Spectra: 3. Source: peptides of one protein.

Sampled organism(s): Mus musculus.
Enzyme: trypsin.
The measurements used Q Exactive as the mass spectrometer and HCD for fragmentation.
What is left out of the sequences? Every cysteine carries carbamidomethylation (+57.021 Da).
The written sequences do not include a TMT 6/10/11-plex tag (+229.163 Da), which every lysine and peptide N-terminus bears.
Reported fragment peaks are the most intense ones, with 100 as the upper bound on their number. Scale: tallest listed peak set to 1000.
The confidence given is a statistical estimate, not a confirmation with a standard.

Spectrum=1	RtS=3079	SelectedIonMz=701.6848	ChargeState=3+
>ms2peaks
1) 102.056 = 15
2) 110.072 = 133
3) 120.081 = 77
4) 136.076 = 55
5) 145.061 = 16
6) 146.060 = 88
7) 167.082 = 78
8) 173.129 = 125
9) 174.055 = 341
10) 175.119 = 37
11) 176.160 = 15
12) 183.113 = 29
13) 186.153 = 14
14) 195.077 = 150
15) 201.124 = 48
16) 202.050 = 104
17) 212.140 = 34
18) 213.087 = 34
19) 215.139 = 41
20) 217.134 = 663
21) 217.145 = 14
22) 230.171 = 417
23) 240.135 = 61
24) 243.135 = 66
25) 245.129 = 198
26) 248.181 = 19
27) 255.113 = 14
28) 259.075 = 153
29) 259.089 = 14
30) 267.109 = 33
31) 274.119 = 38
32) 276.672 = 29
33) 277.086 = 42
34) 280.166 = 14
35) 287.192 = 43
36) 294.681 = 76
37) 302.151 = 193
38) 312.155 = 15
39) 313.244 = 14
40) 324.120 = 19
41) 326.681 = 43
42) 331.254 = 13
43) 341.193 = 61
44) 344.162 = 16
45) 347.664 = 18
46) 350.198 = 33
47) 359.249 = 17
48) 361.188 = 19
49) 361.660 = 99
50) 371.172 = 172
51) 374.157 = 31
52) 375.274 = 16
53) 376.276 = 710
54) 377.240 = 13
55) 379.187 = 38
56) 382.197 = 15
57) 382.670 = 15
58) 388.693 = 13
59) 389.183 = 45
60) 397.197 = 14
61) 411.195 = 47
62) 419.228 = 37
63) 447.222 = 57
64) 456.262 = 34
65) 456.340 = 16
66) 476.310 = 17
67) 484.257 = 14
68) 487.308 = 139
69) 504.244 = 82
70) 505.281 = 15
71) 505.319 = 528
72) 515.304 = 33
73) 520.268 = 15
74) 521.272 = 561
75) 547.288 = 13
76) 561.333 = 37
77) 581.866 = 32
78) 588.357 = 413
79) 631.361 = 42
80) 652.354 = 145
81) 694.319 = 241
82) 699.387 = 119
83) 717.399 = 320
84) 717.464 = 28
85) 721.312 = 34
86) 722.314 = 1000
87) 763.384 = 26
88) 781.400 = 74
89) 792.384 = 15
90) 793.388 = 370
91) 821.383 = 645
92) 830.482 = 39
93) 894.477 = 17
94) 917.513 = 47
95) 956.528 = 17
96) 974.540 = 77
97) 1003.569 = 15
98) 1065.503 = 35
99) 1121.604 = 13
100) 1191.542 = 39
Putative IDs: {"GCGW[Dioxidation]VPFGSLEM[Oxidation]EK": "probable, 90%"}
Fragment assignments: 102.056: imm E | 120.081: imm F | 230.171: intact tag | 287.192: b1 | 294.681: y3-CH4SO++ | 302.151: int PFG | 326.681: y3++ | 359.249: y1-NH3 | 376.276: y1 | 382.197: y4-H2O++ | 389.183: int PFGS | 419.228: a2 | 447.222: b2 | 487.308: y2-H2O | 504.244: b3 | 505.319: y2 | 588.357: y3-CH4SO | 652.354: y3 | 694.319: a4 | 717.399: y4-CH4SO | 722.314: b4 | 763.384: y4-H2O | 781.400: y4 | 793.388: a5 | 821.383: b5 | 830.482: y5-CH4SO | 894.477: y5 | 917.513: y6-CH4SO | 974.540: y7-CH4SO | 1065.503: b7 | 1121.604: y8-CH4SO | 1191.542: b9-H2O

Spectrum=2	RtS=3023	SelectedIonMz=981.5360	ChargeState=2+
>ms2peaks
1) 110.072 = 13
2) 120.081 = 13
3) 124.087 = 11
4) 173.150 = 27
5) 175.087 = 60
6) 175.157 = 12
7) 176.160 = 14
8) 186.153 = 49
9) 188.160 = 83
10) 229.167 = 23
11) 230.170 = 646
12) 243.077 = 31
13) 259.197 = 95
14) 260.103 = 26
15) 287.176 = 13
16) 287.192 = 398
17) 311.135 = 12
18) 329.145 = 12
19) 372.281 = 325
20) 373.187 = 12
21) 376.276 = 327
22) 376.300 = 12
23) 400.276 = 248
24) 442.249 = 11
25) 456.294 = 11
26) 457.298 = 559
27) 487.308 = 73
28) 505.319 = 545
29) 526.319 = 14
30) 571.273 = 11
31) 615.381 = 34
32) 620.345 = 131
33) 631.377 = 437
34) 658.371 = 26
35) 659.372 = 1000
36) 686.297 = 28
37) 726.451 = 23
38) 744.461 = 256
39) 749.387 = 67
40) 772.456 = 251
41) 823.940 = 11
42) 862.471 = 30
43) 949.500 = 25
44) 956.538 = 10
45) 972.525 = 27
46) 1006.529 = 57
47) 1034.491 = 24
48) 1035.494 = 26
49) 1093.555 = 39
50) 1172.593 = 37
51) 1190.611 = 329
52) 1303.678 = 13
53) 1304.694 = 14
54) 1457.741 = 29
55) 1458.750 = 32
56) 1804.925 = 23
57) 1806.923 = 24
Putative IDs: {"GIGW[Oxidation]IPSGSLEDEK": "probable, 90%"}
Fragment assignments: 230.170: intact tag | 259.197: a1 | 260.103: int GW[Oxidation] | 287.192: b1 | 329.145: int PSGS | 372.281: a2 | 373.187: int IGW[Oxidation] | 376.276: y1 | 400.276: b2 | 457.298: b3 | 487.308: y2-H2O | 505.319: y2 | 571.273: int PSGSLE | 620.345: y3 | 631.377: a4 | 659.372: b4 | 744.461: a5 | 749.387: y4 | 772.456: b5 | 862.471: y5 | 949.500: y6 | 956.538: b7 | 972.525: p-H2O++ | 1006.529: y7 | 1093.555: y8 | 1172.593: y9-H2O | 1190.611: y9 | 1457.741: b12 | 1458.750: b12 iso1

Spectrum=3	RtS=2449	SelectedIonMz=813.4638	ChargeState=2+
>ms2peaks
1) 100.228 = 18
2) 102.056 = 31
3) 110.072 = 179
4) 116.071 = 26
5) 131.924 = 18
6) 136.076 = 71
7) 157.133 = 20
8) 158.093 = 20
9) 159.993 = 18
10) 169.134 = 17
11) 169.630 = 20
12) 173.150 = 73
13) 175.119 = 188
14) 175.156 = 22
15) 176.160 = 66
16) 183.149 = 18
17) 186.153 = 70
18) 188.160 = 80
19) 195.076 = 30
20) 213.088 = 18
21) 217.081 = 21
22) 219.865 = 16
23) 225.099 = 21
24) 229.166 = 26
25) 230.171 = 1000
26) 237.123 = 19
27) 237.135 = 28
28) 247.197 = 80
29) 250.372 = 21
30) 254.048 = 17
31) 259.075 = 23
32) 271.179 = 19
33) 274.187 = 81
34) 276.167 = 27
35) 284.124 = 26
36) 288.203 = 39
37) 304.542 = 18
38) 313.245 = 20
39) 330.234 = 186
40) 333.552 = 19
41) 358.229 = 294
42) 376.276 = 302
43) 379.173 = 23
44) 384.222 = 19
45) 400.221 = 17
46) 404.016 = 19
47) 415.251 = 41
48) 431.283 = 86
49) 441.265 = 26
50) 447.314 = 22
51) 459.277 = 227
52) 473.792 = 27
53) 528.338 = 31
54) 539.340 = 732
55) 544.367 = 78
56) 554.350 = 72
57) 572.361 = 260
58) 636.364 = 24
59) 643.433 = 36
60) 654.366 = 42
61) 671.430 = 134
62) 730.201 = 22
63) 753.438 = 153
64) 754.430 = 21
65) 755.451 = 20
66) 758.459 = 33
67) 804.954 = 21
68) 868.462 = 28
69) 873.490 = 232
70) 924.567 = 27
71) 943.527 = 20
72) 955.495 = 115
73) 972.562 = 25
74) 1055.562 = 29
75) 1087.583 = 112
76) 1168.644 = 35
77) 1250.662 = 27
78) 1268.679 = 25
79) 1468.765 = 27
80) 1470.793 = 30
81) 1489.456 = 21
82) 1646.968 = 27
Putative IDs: {"QTLVSDVDYK": "secure, 99%"}
Fragment assignments: 136.076: imm Y | 230.171: intact tag | 330.234: a1 | 358.229: b1 | 376.276: y1 | 431.283: a2 | 441.265: b2-H2O | 459.277: b2 | 539.340: y2 | 544.367: a3 | 554.350: b3-H2O | 572.361: b3 | 643.433: a4 | 654.366: y3 | 671.430: b4 | 753.438: y4 | 758.459: b5 | 804.954: p-NH3++ | 868.462: y5 | 873.490: b6 | 955.495: y6 | 972.562: b7 | 1087.583: b8

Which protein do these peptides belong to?
Nebulin (Neb, A0A571BF58).